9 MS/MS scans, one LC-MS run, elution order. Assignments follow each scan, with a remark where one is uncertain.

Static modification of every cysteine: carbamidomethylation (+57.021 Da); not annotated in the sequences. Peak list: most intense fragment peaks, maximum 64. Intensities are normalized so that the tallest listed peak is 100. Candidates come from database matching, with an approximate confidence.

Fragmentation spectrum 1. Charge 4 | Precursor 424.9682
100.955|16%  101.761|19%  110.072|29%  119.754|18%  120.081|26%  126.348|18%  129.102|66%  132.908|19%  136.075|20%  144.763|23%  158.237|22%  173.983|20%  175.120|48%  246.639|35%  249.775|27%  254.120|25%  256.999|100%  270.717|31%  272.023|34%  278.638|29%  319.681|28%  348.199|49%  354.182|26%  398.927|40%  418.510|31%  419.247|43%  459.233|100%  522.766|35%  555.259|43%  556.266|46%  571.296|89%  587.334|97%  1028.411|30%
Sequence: RSSQPPADRDPAPFR [90%]
Formula: C72H113N25O23; Calculated monoisotopic mass: 1695.8441 Da; Bonds covered: 6 of 14; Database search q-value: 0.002; Order not shown by the fragments: R1-Q4, A7-D10, P11-A12, P13-F14
Peak labels: 459.233 (b4) | 587.334 (y5) | 571.296 (y10^2) | 175.120 (y1) | 419.247 (y3) | 555.259 (internal PADRD) | 522.766 (y9^2) | 354.182 (b7-NH3^2) | 120.081 (Imm-F)

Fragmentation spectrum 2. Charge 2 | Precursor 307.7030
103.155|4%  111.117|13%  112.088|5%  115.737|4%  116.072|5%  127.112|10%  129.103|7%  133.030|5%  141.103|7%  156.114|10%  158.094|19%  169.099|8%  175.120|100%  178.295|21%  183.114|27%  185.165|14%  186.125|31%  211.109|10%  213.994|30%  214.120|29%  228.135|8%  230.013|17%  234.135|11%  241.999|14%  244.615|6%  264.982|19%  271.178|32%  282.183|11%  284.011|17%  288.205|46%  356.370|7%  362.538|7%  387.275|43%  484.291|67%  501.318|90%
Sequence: no peptide assigned

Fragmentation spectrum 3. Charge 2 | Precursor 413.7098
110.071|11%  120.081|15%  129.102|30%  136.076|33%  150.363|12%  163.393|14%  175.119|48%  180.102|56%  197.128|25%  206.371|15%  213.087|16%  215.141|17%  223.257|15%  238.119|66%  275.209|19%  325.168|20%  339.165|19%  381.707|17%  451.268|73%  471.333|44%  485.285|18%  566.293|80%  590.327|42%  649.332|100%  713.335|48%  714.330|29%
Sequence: unassigned

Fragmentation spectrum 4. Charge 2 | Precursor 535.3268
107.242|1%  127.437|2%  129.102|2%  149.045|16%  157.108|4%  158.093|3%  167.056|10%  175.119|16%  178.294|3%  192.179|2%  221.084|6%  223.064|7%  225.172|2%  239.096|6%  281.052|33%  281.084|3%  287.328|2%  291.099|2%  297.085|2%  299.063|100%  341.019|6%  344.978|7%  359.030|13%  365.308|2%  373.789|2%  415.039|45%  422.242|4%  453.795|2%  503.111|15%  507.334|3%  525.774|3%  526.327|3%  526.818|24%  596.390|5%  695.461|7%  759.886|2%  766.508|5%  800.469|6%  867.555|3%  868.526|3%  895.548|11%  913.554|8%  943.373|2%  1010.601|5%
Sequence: RLAAIAVAER [90%]
Formula: C46H84N16O13; Calculated monoisotopic mass: 1068.6404 Da; Bonds covered: 6 of 9; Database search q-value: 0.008; Order not shown by the fragments: A3-A6
Peak labels: 526.818 (precursor-NH3^2) | 175.119 (y1) | 895.548 (b9) | 913.554 (y9) | 695.461 (b7) | 800.469 (y8) | 596.390 (b6) | 766.508 (b8) | 157.108 (y1-H2O) | 158.093 (y1-NH3) | 507.334 (b5-H2O) | 526.327 (precursor-H2O^2)

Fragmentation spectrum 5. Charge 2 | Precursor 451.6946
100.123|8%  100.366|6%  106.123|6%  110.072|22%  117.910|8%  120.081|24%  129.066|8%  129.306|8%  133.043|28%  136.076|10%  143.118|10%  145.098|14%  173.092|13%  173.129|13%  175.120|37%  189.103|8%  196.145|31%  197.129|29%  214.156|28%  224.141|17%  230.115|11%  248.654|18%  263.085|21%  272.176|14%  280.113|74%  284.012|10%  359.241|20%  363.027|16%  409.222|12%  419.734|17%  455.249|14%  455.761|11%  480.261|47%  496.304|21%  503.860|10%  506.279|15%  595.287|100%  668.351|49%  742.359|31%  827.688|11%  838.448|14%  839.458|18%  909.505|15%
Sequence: CFDASFR [90%]
Formula: C39H55N11O12S; Calculated monoisotopic mass: 901.3752 Da; Bonds covered: 5 of 6; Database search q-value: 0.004; Order not shown by the fragments: S5-F6
Peak labels: 595.287 (y5) | 280.113 (a2) | 480.261 (y4) | 175.120 (y1) | 742.359 (y6) | 133.043 (a1) | 120.081 (Imm-F) | 409.222 (y3)

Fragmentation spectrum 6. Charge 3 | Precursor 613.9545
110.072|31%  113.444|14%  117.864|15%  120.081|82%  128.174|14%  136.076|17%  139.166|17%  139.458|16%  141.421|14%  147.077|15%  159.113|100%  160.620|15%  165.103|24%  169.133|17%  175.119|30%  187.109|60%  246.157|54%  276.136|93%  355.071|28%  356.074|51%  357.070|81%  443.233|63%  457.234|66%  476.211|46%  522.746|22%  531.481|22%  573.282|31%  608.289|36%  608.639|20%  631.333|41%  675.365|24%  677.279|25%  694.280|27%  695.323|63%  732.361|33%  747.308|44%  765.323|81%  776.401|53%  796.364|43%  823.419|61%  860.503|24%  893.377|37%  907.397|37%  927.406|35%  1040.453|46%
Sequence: FERLETHMTPEM(+15.99)FR [90%]
Formula: C80H122N22O24S2; Calculated monoisotopic mass: 1838.8444 Da; Bonds covered: 5 of 13; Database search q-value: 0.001; Order not shown by the fragments: F1-T6, P10-F13
Peak labels: 120.081 (Imm-F) | 457.234 (b7^2) | 695.323 (y5) | 776.401 (b6) | 796.364 (y6) | 608.289 (precursor-NH3^3) | 927.406 (y7) | 573.282 (b9^2) | 110.072 (Imm-H) | 175.119 (y1) | 522.746 (b8^2)

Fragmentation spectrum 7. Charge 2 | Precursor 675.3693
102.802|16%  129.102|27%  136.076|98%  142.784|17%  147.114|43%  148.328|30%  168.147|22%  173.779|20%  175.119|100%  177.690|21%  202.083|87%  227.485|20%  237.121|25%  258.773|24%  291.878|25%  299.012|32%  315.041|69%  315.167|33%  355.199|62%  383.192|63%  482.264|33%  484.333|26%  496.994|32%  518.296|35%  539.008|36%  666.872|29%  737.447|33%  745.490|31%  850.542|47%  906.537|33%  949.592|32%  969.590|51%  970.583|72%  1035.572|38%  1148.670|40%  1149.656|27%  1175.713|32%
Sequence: SNLELFKEELK [65%]
Peak labels: 202.083 (b2) | 147.114 (y1) | 1148.670 (y9) | 1035.572 (y8) | 518.296 (y8^2) | 906.537 (y7) | 315.167 (b3) | 666.872 (precursor-NH3^2) | 129.102 (y1-H2O)

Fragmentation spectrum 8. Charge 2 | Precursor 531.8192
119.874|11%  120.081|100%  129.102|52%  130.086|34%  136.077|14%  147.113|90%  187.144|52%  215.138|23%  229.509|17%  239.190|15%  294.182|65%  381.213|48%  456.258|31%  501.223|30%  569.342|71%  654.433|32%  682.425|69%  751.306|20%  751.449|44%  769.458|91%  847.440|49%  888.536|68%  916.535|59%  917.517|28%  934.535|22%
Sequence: RDALLLSFK [90%]
Formula: C49H83N13O13; Calculated monoisotopic mass: 1061.6233 Da; Bonds covered: 5 of 8; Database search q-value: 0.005; Order not shown by the fragments: R1-L4
Peak labels: 120.081 (Imm-F) | 769.458 (b7) | 147.113 (y1) | 569.342 (b5) | 682.425 (b6) | 888.536 (a8) | 294.182 (y2) | 916.535 (b8) | 129.102 (y1-H2O) | 381.213 (y3) | 751.449 (b7-H2O) | 130.086 (y1-NH3) | 654.433 (a6) | 456.258 (b4)

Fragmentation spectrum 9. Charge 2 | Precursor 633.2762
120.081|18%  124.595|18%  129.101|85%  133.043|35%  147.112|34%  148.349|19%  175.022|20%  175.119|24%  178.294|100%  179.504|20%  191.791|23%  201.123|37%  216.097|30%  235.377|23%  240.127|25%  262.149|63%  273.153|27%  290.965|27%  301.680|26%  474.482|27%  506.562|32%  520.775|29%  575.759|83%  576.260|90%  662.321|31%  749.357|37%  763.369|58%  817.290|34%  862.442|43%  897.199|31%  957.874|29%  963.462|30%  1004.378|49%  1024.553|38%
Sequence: unidentified

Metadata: The material is from Homo sapiens. Sample details: strain: HepG2; material: cell lysate; extract: biotinylated RNA probe streptavidin pull-down; fraction: gel band 02. The enzyme used for digestion was trypsin. Acquisition was done on Orbitrap Fusion Lumos.